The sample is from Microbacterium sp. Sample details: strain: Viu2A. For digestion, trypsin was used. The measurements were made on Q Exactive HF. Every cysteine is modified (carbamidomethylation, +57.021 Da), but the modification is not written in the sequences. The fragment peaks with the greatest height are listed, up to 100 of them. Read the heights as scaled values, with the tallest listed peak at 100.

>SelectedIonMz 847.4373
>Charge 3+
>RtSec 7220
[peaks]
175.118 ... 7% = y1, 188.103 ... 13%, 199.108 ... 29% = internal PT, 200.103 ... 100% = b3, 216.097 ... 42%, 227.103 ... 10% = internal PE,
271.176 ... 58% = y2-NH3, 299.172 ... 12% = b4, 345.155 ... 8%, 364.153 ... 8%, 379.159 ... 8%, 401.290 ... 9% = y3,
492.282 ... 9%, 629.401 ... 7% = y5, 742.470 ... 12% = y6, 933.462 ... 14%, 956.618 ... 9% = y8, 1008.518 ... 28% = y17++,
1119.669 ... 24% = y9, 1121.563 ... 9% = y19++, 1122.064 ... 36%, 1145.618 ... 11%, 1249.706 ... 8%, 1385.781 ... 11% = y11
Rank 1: AGAVPEPTETDSHEYTIILDLLR
Estimated probability: 0.90
Alternative assignments: n/a
PTMs: none
Formula: C112H178N28O39
Error: +3.7 ppm
Matched intensity: 68%
Bond coverage: 10 of 22
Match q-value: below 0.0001
Measured neutral mass: 2539.290 Da
Residues the ladder does not order: A1-A3, P5-E6, P7-S12, H13-E14, T16-I17, L19-D20